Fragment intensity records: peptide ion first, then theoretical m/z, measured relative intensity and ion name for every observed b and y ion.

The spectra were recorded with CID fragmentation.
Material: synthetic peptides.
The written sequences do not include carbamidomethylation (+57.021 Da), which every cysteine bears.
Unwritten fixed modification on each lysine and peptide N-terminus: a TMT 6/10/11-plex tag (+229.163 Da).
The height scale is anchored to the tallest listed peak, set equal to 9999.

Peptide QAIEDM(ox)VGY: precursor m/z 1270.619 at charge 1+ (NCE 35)
358.2288 300 [b1]
429.2659 1100 [b2]
542.3500 1800 [b3]
671.3926 2400 [b4]
786.4195 9999 [b5]
842.3600 100 [y7]
913.3972 100 [y8]
933.4549 3300 [b6]
1032.5233 5497 [b7]
1089.5448 2500 [b8]

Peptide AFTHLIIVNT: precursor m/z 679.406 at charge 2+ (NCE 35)
234.1084 200 [y2]
333.1768 100 [y3]
400.2368 1999 [b5 2+]
446.2609 300 [y4]
456.7789 4899 [b6 2+]
513.3209 9999 [b7 2+]
549.3234 700 [b3]
559.3450 200 [y5]
562.8551 5297 [b8 2+]
619.8766 5497 [b9 2+]
672.4291 400 [y6]
686.3823 300 [b4]
799.4664 600 [b5]
912.5505 1500 [b6]
1025.6345 1000 [b7]
1124.7029 400 [b8]

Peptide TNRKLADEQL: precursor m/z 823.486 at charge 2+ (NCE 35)
536.3556 625 [b5 2+]
571.8741 625 [b6 2+]
601.3619 208 [b3]
629.3876 9999 [b7 2+]
658.3802 208 [y9 2+]
693.9089 2291 [b8 2+]
757.9382 3332 [b9 2+]

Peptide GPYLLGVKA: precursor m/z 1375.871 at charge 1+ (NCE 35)
447.3128 1000 [y2]
546.3813 400 [y3]
547.3077 1300 [b3]
603.4027 1899 [y4]
660.3918 3401 [b4]
716.4868 1400 [y5]
773.4759 3899 [b5]
829.5709 800 [y6]
830.4974 4899 [b6]
929.5658 5000 [b7]
992.6342 200 [y7]
1089.6869 3000 [y8]
1286.8236 9999 [b8]

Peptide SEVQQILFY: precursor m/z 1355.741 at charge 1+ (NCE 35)
446.2448 600 [b2]
545.3132 800 [b3]
673.3718 1500 [b4]
801.4304 5297 [b5]
910.5033 200 [y7]
914.5145 7997 [b6]
1027.5985 9999 [b7]
1174.6670 9101 [b8]

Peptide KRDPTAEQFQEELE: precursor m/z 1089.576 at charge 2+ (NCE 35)
587.4281 800 [b1]
628.8718 600 [b7 2+]
647.2883 200 [y5]
692.9011 900 [b8 2+]
743.5292 900 [b2]
766.4353 800 [b9 2+]
830.4646 1500 [b10 2+]
858.5562 9999 [b3]
894.9859 3000 [b11 2+]
922.4153 100 [y7]
959.5071 8798 [b12 2+]
1016.0492 2800 [b13 2+]
1056.6566 500 [b5]
1127.6937 400 [b6]
1256.7363 1200 [b7]
1320.5955 2300 [y11]
1384.7949 400 [b8]
1531.8633 300 [b9]
1591.7235 300 [y13]
1659.9219 100 [b10]

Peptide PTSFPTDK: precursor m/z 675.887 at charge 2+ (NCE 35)
345.2052 364 [y4 2+]
376.2757 9999 [y1]
418.7394 182 [y5 2+]
428.2707 1637 [b2]
462.2554 182 [y6 2+]
491.3027 909 [y2]
515.3027 3091 [b3]
592.3503 545 [y3]
662.3711 4545 [b4]
689.4031 7455 [y4]
759.4238 182 [b5]
836.4716 2546 [y5]
860.4716 727 [b6]
923.5035 1637 [y6]
975.4985 9091 [b7]
1024.5513 727 [y7]

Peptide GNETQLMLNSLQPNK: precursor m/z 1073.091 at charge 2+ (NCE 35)
376.2757 1200 [y1]
401.2346 300 [b2]
490.3187 500 [y2]
530.2772 1000 [b3]
587.3714 9999 [y3]
631.3249 800 [b4]
715.4300 1100 [y4]
757.9318 100 [y11 2+]
759.3834 2500 [b5]
828.5141 1000 [y5]
872.4675 3200 [b6]
872.9769 900 [y13 2+]
915.5461 1800 [y6]
1003.5080 3701 [b7]
1029.5890 2600 [y7]
1116.5920 2800 [b8]
1142.6731 1899 [y8]
1230.6350 2099 [b9]
1273.7136 1800 [y9]
1317.6670 1200 [b10]
1386.7976 1000 [y10]
1430.7511 1500 [b11]
1514.8562 500 [y11]
1558.8097 5898 [b12]
1615.9039 600 [y12]
1744.9465 100 [y13]
1769.9054 300 [b14]

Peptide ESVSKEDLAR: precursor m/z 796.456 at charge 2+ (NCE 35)
359.2128 5200 [b1]
446.2448 600 [b2]
474.2671 1300 [y4]
480.7874 100 [y6 2+]
524.3034 200 [y7 2+]
545.3132 600 [b3]
559.8265 200 [b6 2+]
573.8376 200 [y8 2+]
603.3097 300 [y5]
617.3400 5497 [b7 2+]
632.3453 300 [b4]
673.8820 1200 [b8 2+]
709.4006 1400 [b9 2+]
960.5676 400 [y6]
989.6031 400 [b5]
1047.5996 1100 [y7]
1118.6458 1700 [b6]
1146.6680 400 [y8]
1233.6727 9999 [b7]
1346.7567 300 [b8]
1417.7938 1600 [b9]